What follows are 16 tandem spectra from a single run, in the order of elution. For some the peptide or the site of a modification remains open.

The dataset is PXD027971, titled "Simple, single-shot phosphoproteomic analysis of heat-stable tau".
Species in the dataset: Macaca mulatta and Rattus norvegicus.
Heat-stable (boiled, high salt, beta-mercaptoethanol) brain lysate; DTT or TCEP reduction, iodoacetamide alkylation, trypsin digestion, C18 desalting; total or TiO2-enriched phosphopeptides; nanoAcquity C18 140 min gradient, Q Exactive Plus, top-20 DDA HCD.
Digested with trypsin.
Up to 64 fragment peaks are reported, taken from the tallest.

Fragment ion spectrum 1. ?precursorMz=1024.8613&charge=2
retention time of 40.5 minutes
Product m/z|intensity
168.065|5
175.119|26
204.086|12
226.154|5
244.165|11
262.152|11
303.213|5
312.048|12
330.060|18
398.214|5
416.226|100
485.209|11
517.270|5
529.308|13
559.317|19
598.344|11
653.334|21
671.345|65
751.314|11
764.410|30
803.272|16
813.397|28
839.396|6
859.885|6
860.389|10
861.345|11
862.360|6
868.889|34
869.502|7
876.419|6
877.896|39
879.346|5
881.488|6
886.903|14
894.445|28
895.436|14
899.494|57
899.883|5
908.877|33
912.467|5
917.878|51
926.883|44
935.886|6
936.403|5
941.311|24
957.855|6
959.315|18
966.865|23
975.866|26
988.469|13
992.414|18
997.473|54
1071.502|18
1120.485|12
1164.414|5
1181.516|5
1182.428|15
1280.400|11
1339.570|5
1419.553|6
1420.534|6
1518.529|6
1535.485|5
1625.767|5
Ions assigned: y1 at 175.119 | y2 at 262.152 | y4-H2O at 398.214 | y4 at 416.226 | b5-H3PO4 at 485.209 | y5 at 517.270 | y7-H2O at 653.334 | y7 at 671.345 | b7 at 803.272 | y10-H3PO4 at 894.445 | b9-H3PO4 at 959.315 | precursor-H3PO4++ at 975.866 | y10 at 992.414 | b12-H3PO4 at 1280.400
Suggested sequence: SGDRS(+79.97)GYSS(+79.97)PGS(+79.97)PGTPGSR (35%); else S(+79.97)GDRSGYSS(+79.97)PGS(+79.97)PGTPGSR (30%); else SGDRSGY(+79.97)SS(+79.97)PGS(+79.97)PGTPGSR (10%); else anything else (25%)
Measured neutral mass: 2047.708 Da

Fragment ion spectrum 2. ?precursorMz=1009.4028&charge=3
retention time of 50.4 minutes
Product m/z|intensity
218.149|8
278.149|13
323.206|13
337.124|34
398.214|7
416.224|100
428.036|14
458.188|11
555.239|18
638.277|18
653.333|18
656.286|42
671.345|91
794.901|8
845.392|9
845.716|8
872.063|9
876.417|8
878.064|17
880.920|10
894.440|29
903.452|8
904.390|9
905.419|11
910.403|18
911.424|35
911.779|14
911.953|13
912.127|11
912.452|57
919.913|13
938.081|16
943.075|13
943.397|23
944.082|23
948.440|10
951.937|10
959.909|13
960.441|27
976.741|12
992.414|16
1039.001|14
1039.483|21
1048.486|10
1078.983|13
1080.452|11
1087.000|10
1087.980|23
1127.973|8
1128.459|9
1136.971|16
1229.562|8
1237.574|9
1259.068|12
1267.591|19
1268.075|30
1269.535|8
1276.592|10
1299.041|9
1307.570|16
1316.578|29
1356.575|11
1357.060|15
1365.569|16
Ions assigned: b3-H2O at 278.149 | int PPK at 323.206 | y4-H2O at 398.214 | y4 at 416.224 | int PSSGE at 458.188 | int PPSSGE at 555.239 | b7-H2O at 638.277 | y7-H2O at 653.333 | b7 at 656.286 | y7 at 671.345 | y10-H2O at 894.440 | y10 at 912.452 | precursor-H3PO4+++ at 976.741 | b11-NH3 at 1048.486 | y22-H3PO4++ at 1136.971 | b13 at 1237.574 | y27-H3PO4++ at 1365.569
Suggested sequence: TPPSSGEPPKSGDRS(+79.97)GYS(+79.97)S(+79.97)PGSPGTPGSR (15%); else TPPSSGEPPKSGDRSGY(+79.97)S(+79.97)S(+79.97)PGSPGTPGSR (10%); else TPPSSGEPPKSGDRSGY(+79.97)S(+79.97)SPGS(+79.97)PGTPGSR (10%); else TPPSSGEPPKSGDRS(+79.97)GYS(+79.97)SPGS(+79.97)PGTPGSR (10%); else anything else (55%)
Measured neutral mass: 3025.187 Da

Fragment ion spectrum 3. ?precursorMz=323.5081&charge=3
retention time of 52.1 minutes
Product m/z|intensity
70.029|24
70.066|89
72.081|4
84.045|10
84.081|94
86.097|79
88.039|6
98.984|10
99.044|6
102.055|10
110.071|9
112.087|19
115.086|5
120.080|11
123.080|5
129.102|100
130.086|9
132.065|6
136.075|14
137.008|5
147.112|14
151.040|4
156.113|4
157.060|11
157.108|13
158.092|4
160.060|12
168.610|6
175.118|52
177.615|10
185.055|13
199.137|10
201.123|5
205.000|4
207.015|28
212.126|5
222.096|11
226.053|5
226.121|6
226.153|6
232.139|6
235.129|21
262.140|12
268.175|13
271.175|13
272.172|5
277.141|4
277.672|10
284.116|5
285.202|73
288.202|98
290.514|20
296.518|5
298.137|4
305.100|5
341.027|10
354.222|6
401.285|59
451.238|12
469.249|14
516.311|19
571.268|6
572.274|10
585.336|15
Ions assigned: imm(K-NH3) at 84.081 | imm(L/I) at 86.097 | imm(D) at 88.039 | imm(R-NH3) at 112.087 | y1-H2O at 157.108 | y1-NH3 at 158.092 | y1 at 175.118 | b3-H3PO4++ at 177.615 | b4-H3PO4++ at 235.129 | b2-NH3 at 268.175 | y2-NH3 at 271.175 | b4++ at 284.116 | b2 at 285.202 | y2 at 288.202 | precursor-H3PO4+++ at 290.514 | b3-H3PO4 at 354.222 | y3 at 401.285 | b4-H3PO4 at 469.249 | y4 at 516.311 | y5-H3PO4 at 585.336
Suggested sequence: RKS(+79.97)DLLR via the M+1 peak (99%)
Chemical formula: C37H71N14O14P
Measured neutral mass: 967.502 Da (M+1 peak)

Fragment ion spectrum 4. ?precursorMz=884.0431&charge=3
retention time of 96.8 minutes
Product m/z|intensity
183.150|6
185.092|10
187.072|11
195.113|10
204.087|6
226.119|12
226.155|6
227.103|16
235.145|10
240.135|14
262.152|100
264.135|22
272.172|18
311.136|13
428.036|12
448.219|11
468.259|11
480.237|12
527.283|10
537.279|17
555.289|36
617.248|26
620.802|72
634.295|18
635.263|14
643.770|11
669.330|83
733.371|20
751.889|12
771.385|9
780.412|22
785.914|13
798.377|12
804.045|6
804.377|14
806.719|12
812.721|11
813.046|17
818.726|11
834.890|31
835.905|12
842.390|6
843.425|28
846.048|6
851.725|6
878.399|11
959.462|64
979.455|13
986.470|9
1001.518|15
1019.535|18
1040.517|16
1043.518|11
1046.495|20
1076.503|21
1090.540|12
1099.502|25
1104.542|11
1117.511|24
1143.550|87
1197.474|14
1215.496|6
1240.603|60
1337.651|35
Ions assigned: int PS at 185.092 | int AD at 187.072 | int PP at 195.113 | int PK at 226.155 | int PE at 227.103 | y2 at 262.152 | y4 at 448.219 | b4-H2O at 468.259 | y8++ at 480.237 | b5-H3PO4 at 555.289 | y11++ at 620.802 | y5 at 634.295 | b5-H2O at 635.263 | y12++ at 669.330 | y6 at 733.371 | y8 at 959.462 | y9 at 1046.495 | y10 at 1143.550 | b10-H3PO4 at 1215.496 | y11 at 1240.603 | y12 at 1337.651
Suggested sequence: ERSLS(+79.97)PKS(+79.97)TS(+79.97)PPPSPEVWADSR (60%); else ERS(+79.97)LSPKS(+79.97)TS(+79.97)PPPSPEVWADSR (15%); else ERSLS(+79.97)PKST(+79.97)S(+79.97)PPPSPEVWADSR (10%); else ERS(+79.97)LS(+79.97)PKSTS(+79.97)PPPSPEVWADSR (5%)
Measured neutral mass: 2649.107 Da

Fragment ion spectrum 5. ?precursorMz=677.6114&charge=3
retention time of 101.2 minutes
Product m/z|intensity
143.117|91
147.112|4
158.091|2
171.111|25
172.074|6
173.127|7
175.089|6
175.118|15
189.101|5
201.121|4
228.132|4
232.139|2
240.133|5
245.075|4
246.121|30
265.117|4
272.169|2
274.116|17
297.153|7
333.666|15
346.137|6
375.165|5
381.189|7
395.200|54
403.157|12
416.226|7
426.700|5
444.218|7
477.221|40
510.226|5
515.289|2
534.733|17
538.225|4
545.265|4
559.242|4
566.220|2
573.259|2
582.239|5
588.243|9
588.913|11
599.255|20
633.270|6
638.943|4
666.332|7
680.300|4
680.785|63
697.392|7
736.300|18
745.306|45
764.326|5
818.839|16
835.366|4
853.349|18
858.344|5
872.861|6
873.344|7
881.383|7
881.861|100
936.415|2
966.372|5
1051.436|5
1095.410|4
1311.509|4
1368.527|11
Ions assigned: a2 at 143.117 | y1-NH3 at 158.091 | b2 at 171.111 | y1 at 175.118 | b3 at 228.132 | y2 at 232.139 | b4-H3PO4 at 297.153 | y5++ at 333.666 | y3 at 395.200 | y7++ at 426.700 | b5-H3PO4 at 444.218 | y8++ at 477.221 | y4 at 510.226 | y9++ at 534.733 | b6-H3PO4 at 573.259 | y5 at 666.332 | y11++ at 680.300 | y12-NH3++ at 736.300 | y6-NH3 at 764.326 | y7-NH3 at 835.366 | y8-NH3 at 936.415 | y9-NH3 at 1051.436
Suggested sequence: GLGS(+79.97)FEYQDTADRDYGR via the M+1 peak (95%)
Chemical formula: C83H121N24O34P
Measured neutral mass: 2029.812 Da (M+1 peak)

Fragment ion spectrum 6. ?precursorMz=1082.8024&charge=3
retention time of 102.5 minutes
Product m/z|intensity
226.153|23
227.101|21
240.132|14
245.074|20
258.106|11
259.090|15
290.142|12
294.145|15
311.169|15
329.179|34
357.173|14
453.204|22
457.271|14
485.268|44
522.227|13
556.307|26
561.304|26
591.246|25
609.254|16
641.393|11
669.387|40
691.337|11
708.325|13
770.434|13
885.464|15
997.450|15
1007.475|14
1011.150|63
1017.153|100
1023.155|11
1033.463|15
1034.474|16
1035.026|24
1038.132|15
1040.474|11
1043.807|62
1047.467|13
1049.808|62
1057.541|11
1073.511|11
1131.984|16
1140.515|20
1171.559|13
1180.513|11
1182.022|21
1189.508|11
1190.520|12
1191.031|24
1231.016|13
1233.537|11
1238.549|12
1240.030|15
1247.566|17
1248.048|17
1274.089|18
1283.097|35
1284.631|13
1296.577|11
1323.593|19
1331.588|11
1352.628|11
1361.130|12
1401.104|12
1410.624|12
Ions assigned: int AEG at 258.106 | y2 at 290.142 | b3-H2O at 311.169 | b3 at 329.179 | int AEGV at 357.173 | y3 at 453.204 | a5 at 457.271 | b5 at 485.268 | y4-H3PO4 at 522.227 | b6 at 556.307 | y5-H3PO4 at 609.254 | a7 at 641.393 | b7 at 669.387 | y6-H3PO4 at 708.325 | b8 at 770.434 | y22-H3PO4++ at 1131.984 | y11-H3PO4 at 1180.513 | y26-H3PO4++ at 1331.588
Suggested sequence: KAEGVALTNATGAVESTS(+79.97)QAGDRGSVSS(+79.97)YDR via the M+2 peak (25%); else KAEGVALTNATGAVES(+79.97)TSQAGDRGSVSS(+79.97)YDR via the M+2 peak (20%); else KAEGVALTNAT(+79.97)GAVESTSQAGDRGSVSS(+79.97)YDR via the M+2 peak (15%); else KAEGVALTNATGAVESTSQAGDRGS(+79.97)VSS(+79.97)YDR via the M+2 peak (10%); else anything else (30%)
Measured neutral mass: 3245.385 Da (M+2 peak)

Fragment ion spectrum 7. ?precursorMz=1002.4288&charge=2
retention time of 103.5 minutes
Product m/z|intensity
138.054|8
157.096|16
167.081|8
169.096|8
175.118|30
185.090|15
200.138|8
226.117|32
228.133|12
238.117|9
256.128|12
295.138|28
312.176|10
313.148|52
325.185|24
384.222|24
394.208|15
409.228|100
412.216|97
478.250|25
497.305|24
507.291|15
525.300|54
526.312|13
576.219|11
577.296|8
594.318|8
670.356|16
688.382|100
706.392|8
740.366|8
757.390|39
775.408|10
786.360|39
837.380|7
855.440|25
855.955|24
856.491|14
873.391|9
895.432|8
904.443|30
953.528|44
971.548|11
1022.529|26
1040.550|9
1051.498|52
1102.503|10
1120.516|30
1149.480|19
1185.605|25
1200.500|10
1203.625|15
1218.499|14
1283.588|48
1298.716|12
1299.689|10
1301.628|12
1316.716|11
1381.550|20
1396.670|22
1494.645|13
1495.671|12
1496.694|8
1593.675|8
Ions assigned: a2 at 157.096 | b2-H2O at 167.081 | y1 at 175.118 | b2 at 185.090 | int QV-CO at 200.138 | int PQ at 226.117 | int QV at 228.133 | b3-H2O at 295.138 | y2 at 312.176 | b3 at 313.148 | int PQV at 325.185 | a4 at 384.222 | b4-H2O at 394.208 | y3 at 409.228 | b4 at 412.216 | y4-H3PO4 at 478.250 | a5 at 497.305 | b5-H2O at 507.291 | b5 at 525.300 | y4 at 576.219 | b6-H2O at 670.356 | y6-H3PO4 at 688.382 | b7-H3PO4 at 757.390 | y6 at 786.360 | y9 at 1149.480 | y11-H3PO4 at 1381.550 | y12-H3PO4 at 1494.645
Suggested sequence: SPQVLYS(+79.97)PVS(+79.97)PLS(+79.97)PHR (95%)
Chemical formula: C80H129N22O32P3
Precursor mass error: +3.7 ppm
Measured neutral mass: 2002.843 Da

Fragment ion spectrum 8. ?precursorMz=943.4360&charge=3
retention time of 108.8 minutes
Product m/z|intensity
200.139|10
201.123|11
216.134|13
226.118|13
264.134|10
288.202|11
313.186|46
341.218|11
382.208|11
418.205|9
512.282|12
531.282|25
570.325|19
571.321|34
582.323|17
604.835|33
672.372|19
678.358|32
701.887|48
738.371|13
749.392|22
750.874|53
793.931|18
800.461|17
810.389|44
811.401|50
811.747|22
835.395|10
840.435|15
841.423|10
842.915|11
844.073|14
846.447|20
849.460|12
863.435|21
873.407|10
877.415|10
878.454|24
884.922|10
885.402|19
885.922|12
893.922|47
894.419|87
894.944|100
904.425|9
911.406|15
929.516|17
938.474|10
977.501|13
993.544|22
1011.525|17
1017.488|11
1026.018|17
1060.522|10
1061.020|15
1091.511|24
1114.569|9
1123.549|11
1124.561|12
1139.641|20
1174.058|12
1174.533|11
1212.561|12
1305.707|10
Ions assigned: b2 at 201.123 | int PSK at 313.186 | y10++ at 570.325 | y5 at 571.321 | b6-H3PO4 at 582.323 | y11-H3PO4++ at 604.835 | y6 at 672.372 | y13-H3PO4++ at 701.887 | y13++ at 750.874 | y15-H3PO4++ at 793.931 | y7 at 800.461 | y15++ at 842.915 | y16-H3PO4++ at 877.415 | y8 at 929.516 | y18-H3PO4++ at 977.501 | y19-H3PO4++ at 1026.018 | y10 at 1139.641 | y12-H3PO4 at 1305.707
Suggested sequence: LSPSKS(+79.97)PSLS(+79.97)PSPPS(+79.97)PLEKTPLGER (65%); else LSPS(+79.97)KSPSLS(+79.97)PSPPS(+79.97)PLEKTPLGER (20%); else LSPSKS(+79.97)PS(+79.97)LSPSPPS(+79.97)PLEKTPLGER (5%); else LS(+79.97)PSKSPSLS(+79.97)PSPPS(+79.97)PLEKTPLGER (5%)
Measured neutral mass: 2827.286 Da

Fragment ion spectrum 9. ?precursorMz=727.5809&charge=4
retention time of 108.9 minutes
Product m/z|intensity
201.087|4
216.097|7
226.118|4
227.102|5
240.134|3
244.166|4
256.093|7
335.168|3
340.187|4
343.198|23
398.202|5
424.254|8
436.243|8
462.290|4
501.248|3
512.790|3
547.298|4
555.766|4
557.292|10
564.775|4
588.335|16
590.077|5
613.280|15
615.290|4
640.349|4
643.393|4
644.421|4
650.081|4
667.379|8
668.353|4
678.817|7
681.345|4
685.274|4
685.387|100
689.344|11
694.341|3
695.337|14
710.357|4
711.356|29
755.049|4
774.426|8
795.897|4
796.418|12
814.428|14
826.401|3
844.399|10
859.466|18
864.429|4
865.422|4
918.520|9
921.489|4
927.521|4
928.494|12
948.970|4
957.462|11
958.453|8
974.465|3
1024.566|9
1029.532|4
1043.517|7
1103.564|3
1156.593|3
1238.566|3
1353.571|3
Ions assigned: b3 at 216.097 | int EP at 227.102 | int PLE at 340.187 | y6++ at 343.198 | int PPTK at 424.254 | y9++ at 512.790 | y10-H3PO4++ at 547.298 | y5 at 588.335 | y12-H3PO4++ at 640.349 | y6-H2O at 667.379 | y6-NH3 at 668.353 | y6 at 685.387 | y12++ at 689.344 | y7-H2O at 796.418 | y7 at 814.428 | y17-H3PO4++ at 921.489 | y8 at 927.521 | y9 at 1024.566 | y19-H3PO4++ at 1029.532
Suggested sequence: SAGTDDGFTDFKTADSVS(+79.97)PLEPPTKDK via the M+1 peak (90%)
Chemical formula: C122H189N30O50P
Measured neutral mass: 2906.294 Da (M+1 peak)

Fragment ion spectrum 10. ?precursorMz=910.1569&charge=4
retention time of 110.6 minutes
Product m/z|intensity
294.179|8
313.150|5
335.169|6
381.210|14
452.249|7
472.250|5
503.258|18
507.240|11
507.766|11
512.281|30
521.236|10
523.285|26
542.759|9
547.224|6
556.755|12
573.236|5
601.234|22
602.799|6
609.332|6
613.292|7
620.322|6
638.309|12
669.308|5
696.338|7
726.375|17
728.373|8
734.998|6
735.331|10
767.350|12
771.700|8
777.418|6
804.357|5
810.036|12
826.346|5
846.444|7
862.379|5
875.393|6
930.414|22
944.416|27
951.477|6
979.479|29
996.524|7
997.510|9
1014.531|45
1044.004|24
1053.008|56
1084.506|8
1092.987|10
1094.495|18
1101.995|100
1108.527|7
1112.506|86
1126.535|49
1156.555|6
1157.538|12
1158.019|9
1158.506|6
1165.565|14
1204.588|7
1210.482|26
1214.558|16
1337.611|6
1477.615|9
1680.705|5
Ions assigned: y2 at 294.179 | y3 at 381.210 | y4 at 452.249 | b5-H3PO4 at 512.281 | b10-H3PO4++ at 521.236 | y5 at 523.285 | b11-H3PO4++ at 556.755 | int PPAS(+79.97)PA at 601.234 | b6-H3PO4 at 609.332 | int PTEER at 613.292 | y6 at 638.309 | b13-H3PO4++ at 669.308 | int PTEERL at 726.375 | y19+++ at 734.998 | y19+++ isotope at 735.331 | y7 at 767.350 | b8-H3PO4 at 777.418 | b7 at 804.357 | y21+++ at 810.036 | b8 at 875.393 | y8 at 930.414 | b9-H3PO4 at 944.416 | y19-H3PO4++ at 1053.008 | y19-H2O++ at 1092.987 | y19++ at 1101.995 | y10-H2O at 1108.527 | b11-H3PO4 at 1112.506 | y10 at 1126.535 | y21-H3PO4++ at 1165.565 | b11 at 1210.482 | y21++ at 1214.558 | b13-H3PO4 at 1337.611 | y13 at 1477.615
Suggested sequence: AKTQT(+79.97)PPAS(+79.97)PAPQPTEERLPSS(+79.97)PVYEDAASFK (70%); else AKTQT(+79.97)PPAS(+79.97)PAPQPTEERLPS(+79.97)SPVYEDAASFK (15%); else AKT(+79.97)QTPPAS(+79.97)PAPQPTEERLPSS(+79.97)PVYEDAASFK (5%)
Measured neutral mass: 3636.598 Da

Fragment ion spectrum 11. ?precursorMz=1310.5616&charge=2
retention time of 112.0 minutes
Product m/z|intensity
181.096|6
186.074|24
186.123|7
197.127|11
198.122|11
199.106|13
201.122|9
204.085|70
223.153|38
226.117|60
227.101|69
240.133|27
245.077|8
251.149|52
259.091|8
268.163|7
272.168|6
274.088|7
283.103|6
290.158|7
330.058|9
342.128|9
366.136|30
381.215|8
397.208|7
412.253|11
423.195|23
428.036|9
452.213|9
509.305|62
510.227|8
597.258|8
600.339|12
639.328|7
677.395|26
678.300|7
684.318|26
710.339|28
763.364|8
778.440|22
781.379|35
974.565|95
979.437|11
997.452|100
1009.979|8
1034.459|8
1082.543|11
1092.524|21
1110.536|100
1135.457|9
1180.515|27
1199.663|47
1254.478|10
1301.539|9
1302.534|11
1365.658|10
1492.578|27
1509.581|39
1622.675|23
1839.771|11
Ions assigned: int SL at 201.122 | a2 at 223.153 | y2-NH3 at 245.077 | b2 at 251.149 | int EE at 259.091 | b3-H2O at 290.158 | b4 at 423.195 | b5 at 510.227 | b6 at 597.258 | b7 at 710.339 | b8-H2O at 763.364 | b8 at 781.379 | b10-H2O at 979.437 | b10 at 997.452 | a11 at 1082.543 | b11-H2O at 1092.524 | b11 at 1110.536 | y10 at 1254.478 | precursor-NH3++ at 1301.539 | b14 at 1365.658 | y13-NH3 at 1492.578 | y13 at 1509.581 | y14 at 1622.675
Suggested sequence: HLGDSSLATDLPSAKDDFEEDNNE via the M+1 peak (90%)
Chemical formula: C108H163N29O47
Measured neutral mass: 2619.109 Da (M+1 peak)

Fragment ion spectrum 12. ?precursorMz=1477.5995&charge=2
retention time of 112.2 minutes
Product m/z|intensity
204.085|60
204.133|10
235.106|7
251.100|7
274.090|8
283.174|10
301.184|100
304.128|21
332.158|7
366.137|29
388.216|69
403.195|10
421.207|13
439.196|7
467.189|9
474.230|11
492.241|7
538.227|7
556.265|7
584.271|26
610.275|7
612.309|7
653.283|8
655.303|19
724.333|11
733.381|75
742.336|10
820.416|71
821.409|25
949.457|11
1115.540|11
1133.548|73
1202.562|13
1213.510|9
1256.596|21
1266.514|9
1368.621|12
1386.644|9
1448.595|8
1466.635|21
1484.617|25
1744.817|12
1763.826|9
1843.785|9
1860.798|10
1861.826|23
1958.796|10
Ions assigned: y2 at 204.133 | b2 at 235.106 | int YS at 251.100 | y3-H2O at 283.174 | y3 at 301.184 | b3-H2O at 304.128 | int FSP at 332.158 | y4 at 388.216 | int SYVA at 421.207 | b4-H2O at 467.189 | b5 at 584.271 | b6 at 655.303 | b7-H2O at 724.333 | y7 at 733.381 | b7 at 742.336 | y8 at 820.416 | y9 at 949.457 | y11-H2O at 1115.540 | y11 at 1133.548 | y12-H3PO4 at 1202.562 | y14-H3PO4 at 1386.644 | y14 at 1484.617 | y18 at 1958.796
Suggested sequence: AYSYVASS(+79.97)SPPLS(+79.97)PSS(+79.97)PSESPTFSPGK (85%); else AYSYVASSS(+79.97)PPLS(+79.97)PS(+79.97)SPSESPTFSPGK (10%)
Chemical formula: C121H183N28O52P3
Precursor mass error: +3.2 ppm
Measured neutral mass: 2953.184 Da

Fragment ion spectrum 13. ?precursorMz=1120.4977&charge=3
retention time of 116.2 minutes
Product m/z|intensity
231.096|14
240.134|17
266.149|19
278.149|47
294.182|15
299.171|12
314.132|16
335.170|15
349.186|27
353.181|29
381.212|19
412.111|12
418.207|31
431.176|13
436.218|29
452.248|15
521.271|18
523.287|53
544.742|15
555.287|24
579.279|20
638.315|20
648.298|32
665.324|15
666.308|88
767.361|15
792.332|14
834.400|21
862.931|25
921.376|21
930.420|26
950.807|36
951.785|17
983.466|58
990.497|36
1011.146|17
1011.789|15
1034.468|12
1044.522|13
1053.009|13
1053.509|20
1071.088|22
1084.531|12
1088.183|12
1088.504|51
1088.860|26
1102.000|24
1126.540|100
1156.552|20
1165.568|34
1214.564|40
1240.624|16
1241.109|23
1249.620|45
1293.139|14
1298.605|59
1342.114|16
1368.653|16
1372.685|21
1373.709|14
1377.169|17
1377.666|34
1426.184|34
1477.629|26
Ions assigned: int Q(+0.98)T at 231.096 | int PPA at 266.149 | y2 at 294.182 | b3-H3PO4 at 314.132 | int PPAS at 353.181 | y3 at 381.212 | b3 at 412.111 | y4 at 452.248 | int PPASPA at 521.271 | y5 at 523.287 | b6-H3PO4 at 579.279 | y6 at 638.315 | b7-H3PO4 at 666.308 | y7 at 767.361 | b9-H3PO4 at 834.400 | y8 at 930.420 | y27+++ at 983.466 | y19-H3PO4++ at 1053.009 | y19-H3PO4++ isotope at 1053.509 | y19++ at 1102.000 | y10 at 1126.540 | b12-H3PO4 at 1156.552 | y21-H3PO4++ at 1165.568 | y21++ at 1214.564 | y23-H3PO4++ at 1249.620 | y24-H3PO4++ at 1293.139 | y23++ at 1298.605 | y24++ at 1342.114 | y25-H2O++ at 1368.653 | y26-H3PO4++ at 1377.169 | y26-H3PO4++ isotope at 1377.666 | y26++ at 1426.184 | y13 at 1477.629
Suggested sequence: T(+79.97)Q(+0.98)TPPASPAPQPTEERLPS(+79.97)SPVYEDAASFK (90%)
Chemical formula: C141H217N35O56P2
Precursor mass error: +0.9 ppm
Measured neutral mass: 3358.471 Da

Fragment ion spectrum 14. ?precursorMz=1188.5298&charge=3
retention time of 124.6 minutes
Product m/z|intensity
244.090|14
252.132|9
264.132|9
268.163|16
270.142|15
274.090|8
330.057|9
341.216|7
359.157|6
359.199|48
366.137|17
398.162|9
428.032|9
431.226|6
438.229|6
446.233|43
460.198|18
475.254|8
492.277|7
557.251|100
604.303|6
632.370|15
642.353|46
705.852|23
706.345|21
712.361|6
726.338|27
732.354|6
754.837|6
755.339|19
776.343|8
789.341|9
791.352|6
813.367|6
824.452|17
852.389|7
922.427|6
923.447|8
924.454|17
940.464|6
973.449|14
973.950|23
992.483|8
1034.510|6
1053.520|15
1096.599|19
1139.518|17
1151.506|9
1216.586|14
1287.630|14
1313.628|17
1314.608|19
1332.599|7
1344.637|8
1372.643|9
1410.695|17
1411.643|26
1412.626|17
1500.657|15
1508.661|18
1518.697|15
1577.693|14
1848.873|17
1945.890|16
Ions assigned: int QD at 244.090 | int PTA-H2O at 252.132 | int PGL at 268.163 | int PTA at 270.142 | y3 at 359.199 | int PGQD at 398.162 | int PGLY at 431.226 | y4 at 446.233 | y6 at 642.353 | y14-H3PO4++ at 705.852 | b7 at 706.345 | y14++ at 754.837 | y14++ isotope at 755.339 | y15-H3PO4++ at 789.341 | y7-H2O at 791.352 | y8-H3PO4 at 824.452 | y8 at 922.427 | y19-H3PO4++ at 973.449 | y19-H3PO4++ isotope at 973.950 | y11-H3PO4 at 1053.520 | y11 at 1151.506 | y12-H3PO4 at 1216.586 | y13-H3PO4 at 1313.628 | b14-H2O at 1372.643 | y14-H3PO4 at 1410.695 | y13 at 1411.643 | y14 at 1508.661 | b15 at 1518.697 | y15-H3PO4 at 1577.693 | y18-H3PO4 at 1848.873 | y19-H3PO4 at 1945.890
Suggested sequence: SSPGLYTSPGQDSLQPTAVS(+79.97)PPYGGDIS(+79.97)PVSPSR via the M+2 peak (90%)
Chemical formula: C148H231N39O59P2
Measured neutral mass: 3562.568 Da (M+2 peak)

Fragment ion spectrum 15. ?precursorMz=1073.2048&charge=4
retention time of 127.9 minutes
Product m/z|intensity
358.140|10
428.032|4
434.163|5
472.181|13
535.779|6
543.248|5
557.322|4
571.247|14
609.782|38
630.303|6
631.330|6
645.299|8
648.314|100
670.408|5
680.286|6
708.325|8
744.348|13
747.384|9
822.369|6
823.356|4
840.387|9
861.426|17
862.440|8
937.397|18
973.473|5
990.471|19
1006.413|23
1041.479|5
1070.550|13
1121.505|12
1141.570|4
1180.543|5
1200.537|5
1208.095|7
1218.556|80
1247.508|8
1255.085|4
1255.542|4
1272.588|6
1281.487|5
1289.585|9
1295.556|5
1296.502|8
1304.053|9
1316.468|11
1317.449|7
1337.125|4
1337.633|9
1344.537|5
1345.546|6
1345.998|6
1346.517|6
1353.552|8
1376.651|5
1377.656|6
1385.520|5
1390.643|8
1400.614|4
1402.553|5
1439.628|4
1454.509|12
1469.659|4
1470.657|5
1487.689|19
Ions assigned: int PME at 358.140 | int PMEN at 472.181 | int PMENV at 571.247 | y11++ at 609.782 | y6-H2O at 630.303 | y12++ at 645.299 | y6 at 648.314 | b6 at 708.325 | y14++ at 744.348 | y7 at 747.384 | b8 at 822.369 | y8 at 861.426 | b9 at 937.397 | y9 at 990.471 | b10-H3PO4 at 1006.413 | y10 at 1121.505 | y11-H2O at 1200.537 | y11 at 1218.556 | y12 at 1289.585 | b23-H3PO4++ at 1296.502 | b12 at 1316.468 | y13 at 1390.643 | y14-NH3 at 1470.657 | y14 at 1487.689
Suggested sequence: SVYSDRGGDS(+79.97)PDSS(+79.97)PEEQKS(+79.97)VIEIPTAPMENVPSTESK (50%); else SVYSDRGGDS(+79.97)PDS(+79.97)S(+79.97)PEEQKSVIEIPTAPMENVPSTESK (30%); else SVYSDRGGDS(+79.97)PDS(+79.97)SPEEQKS(+79.97)VIEIPTAPMENVPSTESK (10%)
Measured neutral mass: 4288.790 Da

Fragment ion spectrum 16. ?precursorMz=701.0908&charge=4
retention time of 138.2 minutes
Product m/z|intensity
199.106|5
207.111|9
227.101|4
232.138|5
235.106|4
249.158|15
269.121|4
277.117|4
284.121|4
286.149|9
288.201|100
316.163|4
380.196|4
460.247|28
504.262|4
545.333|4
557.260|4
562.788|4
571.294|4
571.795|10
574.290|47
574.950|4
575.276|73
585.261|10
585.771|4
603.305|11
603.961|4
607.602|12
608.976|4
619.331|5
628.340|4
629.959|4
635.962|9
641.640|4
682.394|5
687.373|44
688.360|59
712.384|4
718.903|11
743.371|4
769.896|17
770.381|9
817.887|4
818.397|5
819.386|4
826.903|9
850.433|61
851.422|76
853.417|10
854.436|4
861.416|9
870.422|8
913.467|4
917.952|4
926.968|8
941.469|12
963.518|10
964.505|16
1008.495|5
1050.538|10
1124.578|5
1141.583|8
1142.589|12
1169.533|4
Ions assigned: b2-NH3 at 269.121 | b2 at 286.149 | y2 at 288.201 | b6++ at 380.196 | y4 at 460.247 | y5-NH3 at 557.260 | int PGRYP at 571.294 | y5 at 574.290 | b10-H3PO4++ at 585.261 | y6 at 687.373 | b15-H3PO4++ at 826.903 | y7 at 850.433 | b16-H3PO4++ at 870.422 | b17-H3PO4++ at 926.968 | y8 at 963.518 | b18-H3PO4++ at 1008.495 | b10-H3PO4 at 1169.533
Suggested sequence: ERPGRYPS(+79.97)EDKGLANSLYLNGDLR via the M+1 peak (90%)
Chemical formula: C117H187N36O42P
Measured neutral mass: 2800.334 Da (M+1 peak)